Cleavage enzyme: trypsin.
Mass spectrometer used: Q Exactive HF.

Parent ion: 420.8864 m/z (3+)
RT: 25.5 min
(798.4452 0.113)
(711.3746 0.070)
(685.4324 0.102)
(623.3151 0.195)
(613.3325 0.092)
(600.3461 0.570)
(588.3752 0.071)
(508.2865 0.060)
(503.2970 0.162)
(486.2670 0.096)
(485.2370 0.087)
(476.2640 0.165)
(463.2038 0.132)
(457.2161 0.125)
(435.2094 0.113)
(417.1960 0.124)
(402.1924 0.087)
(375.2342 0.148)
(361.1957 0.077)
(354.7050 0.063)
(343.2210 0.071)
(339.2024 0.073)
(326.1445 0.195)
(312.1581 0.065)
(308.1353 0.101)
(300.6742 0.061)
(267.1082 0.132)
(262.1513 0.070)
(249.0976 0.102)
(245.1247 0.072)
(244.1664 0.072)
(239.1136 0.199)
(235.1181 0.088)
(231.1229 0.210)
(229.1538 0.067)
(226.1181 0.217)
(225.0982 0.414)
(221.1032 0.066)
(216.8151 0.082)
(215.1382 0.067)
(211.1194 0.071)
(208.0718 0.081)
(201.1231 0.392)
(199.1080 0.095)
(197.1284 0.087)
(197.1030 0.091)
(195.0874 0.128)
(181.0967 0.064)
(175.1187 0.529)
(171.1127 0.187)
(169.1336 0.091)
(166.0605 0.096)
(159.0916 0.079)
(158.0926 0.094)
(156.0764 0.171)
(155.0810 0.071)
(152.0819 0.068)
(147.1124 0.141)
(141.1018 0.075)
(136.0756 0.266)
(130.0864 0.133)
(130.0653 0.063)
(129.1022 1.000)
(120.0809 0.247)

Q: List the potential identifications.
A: SHTHPTPQLSR, probability 0.99

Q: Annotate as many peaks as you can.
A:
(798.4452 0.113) y7
(711.3746 0.070) unassigned
(685.4324 0.102) unassigned
(623.3151 0.195) unassigned
(613.3325 0.092) unassigned
(600.3461 0.570) y5
(588.3752 0.071) unassigned
(508.2865 0.060) unassigned
(503.2970 0.162) y4
(486.2670 0.096) y4-NH3
(485.2370 0.087) unassigned
(476.2640 0.165) unassigned
(463.2038 0.132) b4
(457.2161 0.125) unassigned
(435.2094 0.113) a4
(417.1960 0.124) unassigned
(402.1924 0.087) unassigned
(375.2342 0.148) y3
(361.1957 0.077) unassigned
(354.7050 0.063) unassigned
(343.2210 0.071) unassigned
(339.2024 0.073) internal-PQL
(326.1445 0.195) b3
(312.1581 0.065) unassigned
(308.1353 0.101) b3-H2O
(300.6742 0.061) y5^2+
(267.1082 0.132) unassigned
(262.1513 0.070) y2
(249.0976 0.102) unassigned
(245.1247 0.072) y2-NH3
(244.1664 0.072) unassigned
(239.1136 0.199) unassigned
(235.1181 0.088) unassigned
(231.1229 0.210) unassigned
(229.1538 0.067) unassigned
(226.1181 0.217) unassigned
(225.0982 0.414) b2
(221.1032 0.066) unassigned
(216.8151 0.082) unassigned
(215.1382 0.067) unassigned
(211.1194 0.071) unassigned
(208.0718 0.081) unassigned
(201.1231 0.392) unassigned
(199.1080 0.095) unassigned
(197.1284 0.087) unassigned
(197.1030 0.091) a2
(195.0874 0.128) unassigned
(181.0967 0.064) unassigned
(175.1187 0.529) y1
(171.1127 0.187) unassigned
(169.1336 0.091) unassigned
(166.0605 0.096) unassigned
(159.0916 0.079) unassigned
(158.0926 0.094) y1-NH3
(156.0764 0.171) unassigned
(155.0810 0.071) unassigned
(152.0819 0.068) unassigned
(147.1124 0.141) unassigned
(141.1018 0.075) unassigned
(136.0756 0.266) unassigned
(130.0864 0.133) unassigned
(130.0653 0.063) unassigned
(129.1022 1.000) unassigned
(120.0809 0.247) unassigned

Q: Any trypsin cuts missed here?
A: None were missed.

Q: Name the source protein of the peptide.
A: HECT-type E3 ubiquitin transferase (Aud_007262, A0A8E0V3J3, Aspergillus udagawae), residues 296 to 306; the same sequence is also encoded elsewhere (other genes: 5).

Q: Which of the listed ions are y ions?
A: y1, y2, y3, y4, y5 and y7.